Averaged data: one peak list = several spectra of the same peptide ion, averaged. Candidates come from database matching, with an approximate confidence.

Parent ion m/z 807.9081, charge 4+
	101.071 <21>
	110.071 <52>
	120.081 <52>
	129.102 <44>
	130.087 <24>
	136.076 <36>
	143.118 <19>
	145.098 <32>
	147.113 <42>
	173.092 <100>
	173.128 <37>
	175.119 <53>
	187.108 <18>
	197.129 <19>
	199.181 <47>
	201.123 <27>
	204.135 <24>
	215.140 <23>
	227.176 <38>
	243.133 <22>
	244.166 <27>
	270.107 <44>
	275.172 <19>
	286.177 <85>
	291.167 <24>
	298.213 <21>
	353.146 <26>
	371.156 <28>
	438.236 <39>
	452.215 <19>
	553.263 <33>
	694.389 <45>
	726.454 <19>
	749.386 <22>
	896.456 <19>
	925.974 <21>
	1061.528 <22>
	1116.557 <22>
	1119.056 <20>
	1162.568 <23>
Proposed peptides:
#1 TALLEPGDTVLGMNLAHGGHLTHGSPVN(deam)FSGK | 0.90
Molecular formula: C141H222N40O45S
Calculated monoisotopic mass: 3227.6033 Da
Matched intensity: 70%
Protein: Serine hydroxymethyltransferase (glyA, P0A825)
Protein positions: 107-138
Order not shown by the fragments: T1-A2, L4-V10, L11-S25, P26-V27
Annotated peaks:
	101.071 <21> [none]
	110.071 <52> [imm(H)]
	120.081 <52> [imm(F)]
	129.102 <44> [y_1-H2O]
	130.087 <24> [y_1-NH3]
	136.076 <36> [none]
	143.118 <19> [none]
	145.098 <32> [a_2]
	147.113 <42> [y_1]
	173.092 <100> [b_2]
	173.128 <37> [TV-CO internal]
	175.119 <53> [none]
	187.108 <18> [y_2-NH3]
	197.129 <19> [PV internal]
	199.181 <47> [LL-CO internal]
	201.123 <27> [TV internal]
	204.135 <24> [y_2]
	215.140 <23> [LT internal]
	227.176 <38> [LL internal]
	243.133 <22> [LE internal]
	244.166 <27> [none]
	270.107 <44> [PGD internal]
	275.172 <19> [none]
	286.177 <85> [b_3]
	291.167 <24> [y_3]
	298.213 <21> [ALL internal]
	353.146 <26> [none]
	371.156 <28> [PGDT internal]
	438.236 <39> [y_4]
	452.215 <19> [none]
	553.263 <33> [y_5]
	694.389 <45> [none]
	726.454 <19> [none]
	749.386 <22> [y_7]
	896.456 <19> [none]
	925.974 <21> [none]
	1061.528 <22> [none]
	1116.557 <22> [y_22(2+)]
	1119.056 <20> [none]
	1162.568 <23> [none]

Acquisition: Biological source: Escherichia coli. Ion dissociation was performed by HCD.